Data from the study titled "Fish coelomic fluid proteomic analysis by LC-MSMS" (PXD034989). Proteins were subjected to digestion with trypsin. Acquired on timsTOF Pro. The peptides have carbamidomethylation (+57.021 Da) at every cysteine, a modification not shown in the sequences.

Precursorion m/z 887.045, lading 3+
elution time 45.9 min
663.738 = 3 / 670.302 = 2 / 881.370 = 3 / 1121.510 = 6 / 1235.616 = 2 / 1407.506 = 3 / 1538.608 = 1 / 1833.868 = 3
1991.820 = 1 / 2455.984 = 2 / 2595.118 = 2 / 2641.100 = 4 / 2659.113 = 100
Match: CKDM(ox)DCPGVCSVLGGSHISTYDGK
Chance of being right: 0.60
Precursor neutral mass: 2658.113 Da
Peak annotations: precursor (2659.113); y11 (1121.510); b12-H2O (1407.506); y18 (1833.868); precursor-NH3+++ (881.370); b11++ (663.738); b22 (2455.984); y6 (670.302); b13 (1538.608)